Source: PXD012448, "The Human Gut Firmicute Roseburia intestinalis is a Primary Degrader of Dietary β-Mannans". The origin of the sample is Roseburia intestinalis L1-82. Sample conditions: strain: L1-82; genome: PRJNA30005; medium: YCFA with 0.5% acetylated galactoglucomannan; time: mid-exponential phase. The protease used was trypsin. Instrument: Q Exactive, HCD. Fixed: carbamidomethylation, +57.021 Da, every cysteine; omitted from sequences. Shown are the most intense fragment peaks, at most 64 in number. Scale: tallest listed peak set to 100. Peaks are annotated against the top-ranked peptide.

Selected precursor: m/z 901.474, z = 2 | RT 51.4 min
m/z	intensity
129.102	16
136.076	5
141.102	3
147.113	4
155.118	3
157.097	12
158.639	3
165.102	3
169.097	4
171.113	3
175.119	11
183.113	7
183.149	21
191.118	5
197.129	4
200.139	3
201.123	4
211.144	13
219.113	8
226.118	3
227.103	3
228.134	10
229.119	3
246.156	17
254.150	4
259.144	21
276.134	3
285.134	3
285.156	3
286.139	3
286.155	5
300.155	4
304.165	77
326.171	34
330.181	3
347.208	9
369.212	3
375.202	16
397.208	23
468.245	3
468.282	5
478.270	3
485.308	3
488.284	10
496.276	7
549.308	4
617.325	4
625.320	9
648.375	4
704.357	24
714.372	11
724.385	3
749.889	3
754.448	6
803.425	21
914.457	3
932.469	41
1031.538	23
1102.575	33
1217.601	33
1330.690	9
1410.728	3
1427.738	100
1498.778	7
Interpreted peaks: 175.119 -> y1 +R; 246.156 -> y2 +A; 488.284 -> y4 +IE; 617.325 -> y5 +E; 704.357 -> y6 +S; 803.425 -> y7 +V; 932.469 -> y8 +E; 1031.538 -> y9 +V; 1102.575 -> y10 +A; 1217.601 -> y11 +D; 1330.690 -> y12 +L; 714.372 -> y13^2 +P; 1498.778 -> y14 +A; 749.889 -> y14^2; 157.097 -> b2 +GV; 304.165 -> b3 +F; 375.202 -> b4 +A; 1427.738 -> b14; 914.457 -> y8-H2O; 286.155 -> b3-H2O; 129.102 -> a2; 347.208 -> a4; 141.102 -> internal AP-CO; 169.097 -> internal AP; 171.113 -> internal AV; 183.149 -> internal PL-CO; 191.118 -> internal FA-CO; 201.123 -> internal LD-CO; 211.144 -> internal PL; 219.113 -> internal FA; 229.119 -> internal LD; 286.139 -> internal DAV; 300.155 -> internal LDA; 326.171 -> internal PLD; 397.208 -> internal APLD; 496.276 -> internal PLDAV; 625.320 -> internal PLDAVE
Sequence: GVFAPLDAVEVSEIEAR
Confidence: secure
Other candidates: none in contention
Mods: none
Formula: C80H128N20O27
Explained intensity: 84%
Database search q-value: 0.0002